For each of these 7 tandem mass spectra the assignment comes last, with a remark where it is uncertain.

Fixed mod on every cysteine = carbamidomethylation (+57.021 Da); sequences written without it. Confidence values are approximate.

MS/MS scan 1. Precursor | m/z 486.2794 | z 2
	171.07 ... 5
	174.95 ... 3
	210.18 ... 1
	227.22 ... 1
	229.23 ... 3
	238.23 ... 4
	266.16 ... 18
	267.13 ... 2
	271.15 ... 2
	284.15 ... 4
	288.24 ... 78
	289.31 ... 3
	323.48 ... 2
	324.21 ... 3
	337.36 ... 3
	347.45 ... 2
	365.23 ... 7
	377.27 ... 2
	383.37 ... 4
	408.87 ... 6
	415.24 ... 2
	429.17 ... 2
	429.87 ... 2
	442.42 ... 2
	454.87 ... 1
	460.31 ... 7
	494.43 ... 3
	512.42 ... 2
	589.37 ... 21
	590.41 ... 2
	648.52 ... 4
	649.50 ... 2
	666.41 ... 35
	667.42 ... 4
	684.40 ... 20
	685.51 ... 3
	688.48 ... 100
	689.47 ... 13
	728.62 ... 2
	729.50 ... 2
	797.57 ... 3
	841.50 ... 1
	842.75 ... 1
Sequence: [Acetyl]-LKVEGDLR
Certainty: 85%
Runners-up: nothing close
Intensity explained: 85%
Cleavages seen: 6 of 7
Protein: Small ribosomal subunit protein uS13 (rpsM, P20282)
Fragment ions: {"288.24": "y2", "460.31": "y4", "589.37": "y5", "688.48": "y6", "408.87": "y7²⁺", "284.15": "b2", "383.37": "b3", "684.40": "b6", "797.57": "b7", "271.15": "y2-NH3", "442.42": "y4-H2O", "266.16": "b2-H2O", "365.23": "b3-H2O", "494.43": "b4-H2O", "666.41": "b6-H2O", "590.41": "y5 isotope", "685.51": "b6 isotope", "689.47": "y6 isotope"}

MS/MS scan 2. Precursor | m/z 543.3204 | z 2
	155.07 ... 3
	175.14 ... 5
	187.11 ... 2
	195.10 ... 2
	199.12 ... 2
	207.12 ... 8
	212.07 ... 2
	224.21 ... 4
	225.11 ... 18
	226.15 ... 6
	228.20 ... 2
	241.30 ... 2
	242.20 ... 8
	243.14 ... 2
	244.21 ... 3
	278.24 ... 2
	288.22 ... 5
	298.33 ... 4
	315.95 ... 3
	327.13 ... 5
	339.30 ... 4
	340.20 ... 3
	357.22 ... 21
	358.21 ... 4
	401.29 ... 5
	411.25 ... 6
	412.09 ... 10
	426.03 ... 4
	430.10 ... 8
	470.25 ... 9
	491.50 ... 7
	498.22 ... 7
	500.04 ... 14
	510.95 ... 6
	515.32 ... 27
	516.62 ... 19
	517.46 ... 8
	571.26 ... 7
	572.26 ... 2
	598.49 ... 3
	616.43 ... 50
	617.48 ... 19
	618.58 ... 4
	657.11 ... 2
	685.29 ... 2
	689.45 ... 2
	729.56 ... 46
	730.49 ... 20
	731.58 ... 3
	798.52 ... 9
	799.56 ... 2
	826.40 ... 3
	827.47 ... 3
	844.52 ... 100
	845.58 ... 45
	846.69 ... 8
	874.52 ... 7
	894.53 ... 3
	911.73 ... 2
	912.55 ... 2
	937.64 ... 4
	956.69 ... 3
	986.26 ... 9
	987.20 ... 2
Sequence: [Delta:H(2)C(2)]-SKDITNILR
Certainty: 75%
Runners-up: nothing close
Fragment ions: {"175.14": "y1", "288.22": "y2", "401.29": "y3", "515.32": "y4", "616.43": "y5", "729.56": "y6", "844.52": "y7", "242.20": "b2", "357.22": "b3", "470.25": "b4", "571.26": "b5", "798.52": "b7", "598.49": "y5-H2O", "224.21": "b2-H2O", "225.11": "b2-NH3", "339.30": "b3-H2O", "894.53": "b8-NH3", "358.21": "b3 isotope", "572.26": "b5 isotope", "617.48": "y5 isotope", "730.49": "y6 isotope", "799.56": "b7 isotope", "845.58": "y7 isotope"}

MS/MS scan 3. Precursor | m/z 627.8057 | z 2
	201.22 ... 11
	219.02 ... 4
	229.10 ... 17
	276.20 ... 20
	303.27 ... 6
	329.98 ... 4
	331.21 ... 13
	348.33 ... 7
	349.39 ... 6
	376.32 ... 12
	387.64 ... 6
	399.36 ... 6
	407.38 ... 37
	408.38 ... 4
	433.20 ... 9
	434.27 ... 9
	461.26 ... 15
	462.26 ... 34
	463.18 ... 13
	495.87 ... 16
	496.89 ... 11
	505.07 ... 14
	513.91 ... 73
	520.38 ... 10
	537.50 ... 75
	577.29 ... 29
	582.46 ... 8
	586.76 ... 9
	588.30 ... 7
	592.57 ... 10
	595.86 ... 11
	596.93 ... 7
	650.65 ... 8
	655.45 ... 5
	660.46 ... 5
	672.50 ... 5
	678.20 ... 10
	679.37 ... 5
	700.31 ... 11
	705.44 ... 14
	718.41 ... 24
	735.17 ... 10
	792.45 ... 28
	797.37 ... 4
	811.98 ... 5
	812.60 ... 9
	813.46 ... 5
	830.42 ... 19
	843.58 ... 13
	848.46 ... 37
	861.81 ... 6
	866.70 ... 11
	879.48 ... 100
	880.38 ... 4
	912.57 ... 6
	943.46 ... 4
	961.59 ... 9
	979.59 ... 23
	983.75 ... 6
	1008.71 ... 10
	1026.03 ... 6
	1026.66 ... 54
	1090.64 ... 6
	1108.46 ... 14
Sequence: N[Deamidated]LFSSQGIMEK
Certainty: 99%
Runners-up: nothing close
Intensity explained: 58%
Cleavages seen: 9 of 10
Protein: Small ribosomal subunit protein bS16 (rpsP, P21474)
Fragment ions: {"276.20": "y2", "407.38": "y3", "520.38": "y4", "577.29": "y5", "705.44": "y6", "792.45": "y7", "879.48": "y8", "1026.66": "y9", "513.91": "y9²⁺", "229.10": "b2", "376.32": "b3", "678.20": "b6", "848.46": "b8", "979.59": "b9", "1108.46": "b10", "660.46": "b6-H2O", "718.41": "b7-NH3", "830.42": "b8-H2O", "961.59": "b9-H2O", "1090.64": "b10-H2O", "201.22": "a2", "348.33": "a3", "408.38": "y3 isotope", "679.37": "b6 isotope", "880.38": "y8 isotope"}

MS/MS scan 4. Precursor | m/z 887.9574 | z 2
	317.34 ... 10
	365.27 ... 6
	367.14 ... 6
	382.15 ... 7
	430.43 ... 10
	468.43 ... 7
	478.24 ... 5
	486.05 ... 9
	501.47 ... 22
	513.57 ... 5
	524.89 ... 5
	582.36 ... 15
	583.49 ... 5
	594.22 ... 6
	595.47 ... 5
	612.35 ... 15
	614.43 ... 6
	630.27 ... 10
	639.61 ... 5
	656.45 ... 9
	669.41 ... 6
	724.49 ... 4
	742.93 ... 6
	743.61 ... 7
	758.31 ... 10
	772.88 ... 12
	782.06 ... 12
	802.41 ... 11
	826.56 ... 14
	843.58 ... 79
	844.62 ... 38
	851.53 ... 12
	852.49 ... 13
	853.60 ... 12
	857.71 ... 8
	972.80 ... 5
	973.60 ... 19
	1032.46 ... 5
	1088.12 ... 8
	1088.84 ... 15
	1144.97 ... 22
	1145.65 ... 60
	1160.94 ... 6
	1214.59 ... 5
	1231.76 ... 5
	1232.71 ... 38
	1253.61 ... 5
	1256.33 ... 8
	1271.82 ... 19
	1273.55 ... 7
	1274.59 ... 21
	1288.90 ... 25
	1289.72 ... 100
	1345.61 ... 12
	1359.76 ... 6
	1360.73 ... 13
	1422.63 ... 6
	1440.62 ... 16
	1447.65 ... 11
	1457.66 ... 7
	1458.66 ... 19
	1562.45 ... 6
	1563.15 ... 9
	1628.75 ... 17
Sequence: VLDSAGSGDTEQ[Deamidated]IALGIK
Certainty: 98%
Runners-up: nothing close
Intensity explained: 49%
Cleavages seen: 13 of 17
Protein: Cell wall-associated protease (wprA, P54423)
Fragment ions: {"317.34": "y3", "430.43": "y4", "501.47": "y5", "614.43": "y6", "743.61": "y7", "973.60": "y9", "1145.65": "y11", "1232.71": "y12", "1289.72": "y13", "1360.73": "y14", "1447.65": "y15", "724.49": "y15²⁺", "782.06": "y16²⁺", "630.27": "b7", "802.41": "b9", "1032.46": "b11", "1274.59": "b13", "1345.61": "b14", "1458.66": "b15", "1628.75": "b17", "1214.59": "y12-H2O", "772.88": "y16-H2O²⁺", "612.35": "b7-H2O", "669.41": "b8-H2O"}

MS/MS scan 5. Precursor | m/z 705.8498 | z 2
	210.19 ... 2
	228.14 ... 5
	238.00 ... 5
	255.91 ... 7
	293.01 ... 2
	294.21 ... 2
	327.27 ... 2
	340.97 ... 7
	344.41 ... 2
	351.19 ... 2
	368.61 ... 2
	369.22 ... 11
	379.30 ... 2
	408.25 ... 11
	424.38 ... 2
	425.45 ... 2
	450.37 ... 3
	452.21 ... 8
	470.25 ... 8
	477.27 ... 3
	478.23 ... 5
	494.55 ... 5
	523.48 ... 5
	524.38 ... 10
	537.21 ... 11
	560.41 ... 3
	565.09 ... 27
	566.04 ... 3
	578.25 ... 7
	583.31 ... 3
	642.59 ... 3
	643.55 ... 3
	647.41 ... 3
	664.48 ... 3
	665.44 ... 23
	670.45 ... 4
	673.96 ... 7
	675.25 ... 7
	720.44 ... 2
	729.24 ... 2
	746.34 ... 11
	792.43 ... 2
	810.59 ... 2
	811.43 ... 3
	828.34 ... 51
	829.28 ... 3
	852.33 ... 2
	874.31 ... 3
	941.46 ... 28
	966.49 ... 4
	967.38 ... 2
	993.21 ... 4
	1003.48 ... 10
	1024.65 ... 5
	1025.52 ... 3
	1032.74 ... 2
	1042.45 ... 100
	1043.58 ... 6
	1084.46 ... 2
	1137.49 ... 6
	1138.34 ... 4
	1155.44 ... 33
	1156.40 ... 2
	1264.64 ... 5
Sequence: [Acetyl]-NVITLYQENM[Oxidation]K
Certainty: 85%
Runners-up: nothing close
Intensity explained: 69%
Cleavages seen: 9 of 10
Protein: DNA integrity scanning protein DisA (disA, P37573)
Fragment ions: {"294.21": "y2", "408.25": "y3", "537.21": "y4", "665.44": "y5", "828.34": "y6", "941.46": "y7", "1042.45": "y8", "1155.44": "y9", "578.25": "y9²⁺", "369.22": "b3", "470.25": "b4", "583.31": "b5", "746.34": "b6", "874.31": "b7", "1003.48": "b8", "1264.64": "b10", "1137.49": "y9-H2O", "351.19": "b3-H2O", "452.21": "b4-H2O", "228.14": "a2", "829.28": "y6 isotope", "1043.58": "y8 isotope", "1138.34": "y9-H2O isotope", "1156.40": "y9 isotope"}

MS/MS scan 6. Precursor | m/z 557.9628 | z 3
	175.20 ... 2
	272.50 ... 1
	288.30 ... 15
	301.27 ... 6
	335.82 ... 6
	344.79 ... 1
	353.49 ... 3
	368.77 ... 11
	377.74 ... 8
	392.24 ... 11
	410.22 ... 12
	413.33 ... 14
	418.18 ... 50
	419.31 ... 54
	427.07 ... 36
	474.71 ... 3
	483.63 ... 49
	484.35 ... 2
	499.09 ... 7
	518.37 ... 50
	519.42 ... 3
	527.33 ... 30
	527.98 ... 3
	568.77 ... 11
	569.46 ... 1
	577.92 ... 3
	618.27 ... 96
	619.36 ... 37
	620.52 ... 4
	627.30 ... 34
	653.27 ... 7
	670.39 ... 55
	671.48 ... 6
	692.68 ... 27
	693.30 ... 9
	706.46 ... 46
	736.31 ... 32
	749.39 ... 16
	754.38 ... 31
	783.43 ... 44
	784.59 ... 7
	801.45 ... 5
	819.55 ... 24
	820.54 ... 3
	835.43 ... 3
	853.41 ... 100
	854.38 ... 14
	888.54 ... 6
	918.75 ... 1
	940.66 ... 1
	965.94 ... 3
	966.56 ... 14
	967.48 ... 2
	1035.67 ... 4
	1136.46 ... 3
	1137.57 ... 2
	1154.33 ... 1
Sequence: [Delta:H(2)C(2)]-DRPEETVISTVMLR
Certainty: 65%
Runners-up: nothing close
Fragment ions: {"175.20": "y1", "288.30": "y2", "419.31": "y3", "518.37": "y4", "706.46": "y6", "819.55": "y7", "410.22": "y7²⁺", "653.27": "b5", "754.38": "b6", "377.74": "b6²⁺", "853.41": "b7", "427.07": "b7²⁺", "966.56": "b8", "483.63": "b8²⁺", "527.33": "b9²⁺", "577.92": "b10²⁺", "627.30": "b11²⁺", "692.68": "b12²⁺", "749.39": "b13²⁺", "801.45": "y7-H2O", "368.77": "b6-H2O²⁺", "835.43": "b7-H2O", "474.71": "b8-H2O²⁺", "1035.67": "b9-H2O", "568.77": "b10-H2O²⁺", "519.42": "y4 isotope", "820.54": "y7 isotope", "854.38": "b7 isotope", "967.48": "b8 isotope"}

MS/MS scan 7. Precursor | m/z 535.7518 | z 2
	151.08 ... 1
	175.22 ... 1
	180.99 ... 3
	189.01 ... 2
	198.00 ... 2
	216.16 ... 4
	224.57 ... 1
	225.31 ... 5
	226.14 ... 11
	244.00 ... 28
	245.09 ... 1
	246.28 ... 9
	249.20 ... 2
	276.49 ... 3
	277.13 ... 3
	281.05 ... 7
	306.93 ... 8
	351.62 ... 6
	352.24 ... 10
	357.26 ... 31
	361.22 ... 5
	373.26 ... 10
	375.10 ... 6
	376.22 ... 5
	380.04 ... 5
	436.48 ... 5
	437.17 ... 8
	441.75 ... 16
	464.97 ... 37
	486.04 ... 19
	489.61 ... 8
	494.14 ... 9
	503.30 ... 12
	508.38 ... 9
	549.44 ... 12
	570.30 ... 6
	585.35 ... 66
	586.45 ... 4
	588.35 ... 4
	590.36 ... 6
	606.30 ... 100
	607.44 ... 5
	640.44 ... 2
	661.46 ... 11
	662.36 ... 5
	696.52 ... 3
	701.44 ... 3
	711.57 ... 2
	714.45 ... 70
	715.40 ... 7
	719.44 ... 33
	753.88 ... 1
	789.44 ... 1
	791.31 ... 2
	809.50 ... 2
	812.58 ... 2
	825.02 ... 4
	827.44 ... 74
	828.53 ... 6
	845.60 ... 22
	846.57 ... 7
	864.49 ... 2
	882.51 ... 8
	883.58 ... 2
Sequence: GMYIGSTDAR
Certainty: 99%
Runners-up: nothing close
Intensity explained: 27%
Cleavages seen: 7 of 9
Protein: DNA topoisomerase 4 subunit B (parE, Q59192)
Fragment ions: {"175.22": "y1", "246.28": "y2", "361.22": "y3", "549.44": "y5", "606.30": "y6", "719.44": "y7", "882.51": "y8", "441.75": "y8²⁺", "352.24": "b3", "588.35": "y6-H2O", "701.44": "y7-H2O", "864.49": "y8-H2O", "607.44": "y6 isotope", "883.58": "y8 isotope"}

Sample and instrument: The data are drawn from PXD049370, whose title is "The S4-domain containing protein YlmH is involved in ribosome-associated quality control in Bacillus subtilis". Species: Bacillus subtilis subsp. subtilis str. 168. The protease here was trypsin. Mass spectrometer: Q Exactive Plus. MS2 resolution: low (0.5 m/z tolerance).